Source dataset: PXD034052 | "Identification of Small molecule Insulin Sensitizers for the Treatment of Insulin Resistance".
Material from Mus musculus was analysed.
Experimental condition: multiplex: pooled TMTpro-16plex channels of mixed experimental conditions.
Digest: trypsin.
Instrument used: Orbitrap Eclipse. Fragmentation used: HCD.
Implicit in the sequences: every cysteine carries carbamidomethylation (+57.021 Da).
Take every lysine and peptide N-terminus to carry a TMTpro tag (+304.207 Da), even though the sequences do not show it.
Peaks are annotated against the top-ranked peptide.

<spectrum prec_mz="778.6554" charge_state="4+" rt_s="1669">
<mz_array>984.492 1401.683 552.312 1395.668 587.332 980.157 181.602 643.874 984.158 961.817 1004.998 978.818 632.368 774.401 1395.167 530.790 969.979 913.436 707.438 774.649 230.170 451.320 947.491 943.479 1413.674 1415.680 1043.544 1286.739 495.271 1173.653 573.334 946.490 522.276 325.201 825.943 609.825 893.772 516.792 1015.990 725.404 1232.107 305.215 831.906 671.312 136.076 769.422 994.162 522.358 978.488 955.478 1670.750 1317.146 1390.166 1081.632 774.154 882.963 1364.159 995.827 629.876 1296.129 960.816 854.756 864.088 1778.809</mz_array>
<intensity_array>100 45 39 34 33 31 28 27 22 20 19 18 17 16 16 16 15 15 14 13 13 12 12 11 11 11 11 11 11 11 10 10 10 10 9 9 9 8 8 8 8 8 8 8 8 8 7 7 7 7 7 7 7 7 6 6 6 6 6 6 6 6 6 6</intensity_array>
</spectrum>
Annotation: 136.08 imm Y, 305.22 tag ion, 325.20 b3(2+), 451.32 y1, 495.27 b6(2+), 522.28 b7-NH3(2+), 522.36 y2, 530.79 b7(2+), 587.33 b8(2+), 609.83 y8(2+), 632.37 b3-NH3, 643.87 b9(2+), 707.44 y4, 725.40 b10(2+), 774.15 prec-H2O(4+), 774.40 prec-NH3(4+), 774.65 prec-NH3(4+)+i, 825.94 b12(2+), 831.91 y12(2+), 882.96 b13(2+), 913.44 y13(2+), 947.49 b14(2+), 969.98 y14(2+), 1015.99 b15(2+), 1043.54 b7-NH3, 1081.63 y7, 1173.65 b8, 1232.11 y19(2+), 1286.74 b9
Possible identities: {"TSRPENAIIYSNNEDFQVGQAK and a sodium ion in place of a proton (+21.982 Da), position not fixed by the fragments": "90%"}
From protein: Transketolase (Tkt, P40142)
Residues: 472-493
Species: Mus musculus
Measured neutral mass: 3110.592 Da